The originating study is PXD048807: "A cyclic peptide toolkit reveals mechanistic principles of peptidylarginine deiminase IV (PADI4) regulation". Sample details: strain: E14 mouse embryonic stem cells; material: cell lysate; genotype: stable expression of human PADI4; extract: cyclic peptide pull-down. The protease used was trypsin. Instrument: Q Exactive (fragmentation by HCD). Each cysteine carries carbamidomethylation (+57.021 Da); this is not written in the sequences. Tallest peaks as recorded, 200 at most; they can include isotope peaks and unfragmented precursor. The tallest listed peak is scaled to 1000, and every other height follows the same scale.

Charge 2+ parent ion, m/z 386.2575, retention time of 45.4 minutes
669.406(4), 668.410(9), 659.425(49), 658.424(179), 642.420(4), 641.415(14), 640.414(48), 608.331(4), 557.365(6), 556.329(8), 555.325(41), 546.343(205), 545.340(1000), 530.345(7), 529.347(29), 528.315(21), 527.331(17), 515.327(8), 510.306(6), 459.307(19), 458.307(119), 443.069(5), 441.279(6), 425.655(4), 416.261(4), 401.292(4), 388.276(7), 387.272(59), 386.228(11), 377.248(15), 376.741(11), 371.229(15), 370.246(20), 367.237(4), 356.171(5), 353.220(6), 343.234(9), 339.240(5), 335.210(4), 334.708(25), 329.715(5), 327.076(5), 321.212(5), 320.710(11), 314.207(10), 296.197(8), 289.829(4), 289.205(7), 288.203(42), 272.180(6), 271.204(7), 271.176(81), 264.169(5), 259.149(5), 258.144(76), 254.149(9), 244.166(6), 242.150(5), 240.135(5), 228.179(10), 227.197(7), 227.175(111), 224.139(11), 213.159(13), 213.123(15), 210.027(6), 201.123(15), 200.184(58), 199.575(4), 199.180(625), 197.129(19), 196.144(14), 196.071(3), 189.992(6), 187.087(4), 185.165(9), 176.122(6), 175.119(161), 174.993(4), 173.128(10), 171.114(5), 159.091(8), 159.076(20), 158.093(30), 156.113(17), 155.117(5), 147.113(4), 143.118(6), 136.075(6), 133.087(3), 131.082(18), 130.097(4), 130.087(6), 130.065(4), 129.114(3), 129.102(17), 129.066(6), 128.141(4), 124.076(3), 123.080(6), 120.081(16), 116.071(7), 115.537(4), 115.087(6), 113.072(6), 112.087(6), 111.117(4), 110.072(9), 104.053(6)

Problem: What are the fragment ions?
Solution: y1 +R 175.119; y2 +L 288.203; y4 +AV 458.307; y5 +S 545.340; y6 +L 658.424; y6++ 329.715; b2 +LL 227.175; b3 +S 314.207; y1-NH3 158.093; y2-NH3 271.176; y3-NH3 370.246; y4-NH3 441.279; y5-H2O 527.331; y5-NH3 528.315; y5-H2O++ 264.169; y6-H2O 640.414; y6-H2O++ 320.710; b3-H2O 296.197; b4-H2O 367.237; a2 199.180; precursor-H2O++ 377.248; internal SA-CO 131.082; internal AV-CO 143.118; internal SA 159.076; internal AV 171.114; internal LS-CO 173.128; internal VL-CO 185.165; internal LS 201.123; internal VL 213.159; internal SAV-H2O 240.135; internal SAV 258.144; internal LSAV 371.229; immonium R-NH3 112.087; immonium R 129.114; y1 M+1 176.122; a2 M+1 200.184; b2 M+1 228.179; internal SAV M+1 259.149; y2-NH3 M+1 272.180; y2 M+1 289.205; y6-H2O++ M+1 321.212; y4 M+1 459.307; y5 M+1 546.343; y6-H2O M+1 641.415; y6-H2O M+2 642.420; y6 M+1 659.425

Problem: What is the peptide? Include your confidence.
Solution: LLSAVLR, almost certain, 99%

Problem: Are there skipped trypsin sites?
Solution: Count: 0.

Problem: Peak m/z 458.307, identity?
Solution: m/z: 458.307 | Ion: y4 | Description: the last 4 residues (AVLR), charge 1+

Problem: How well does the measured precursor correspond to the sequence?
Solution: Using the theoretical m/z of 386.2580, one obtains an error of -1.3 ppm.

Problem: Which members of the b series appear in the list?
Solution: b2 and b3.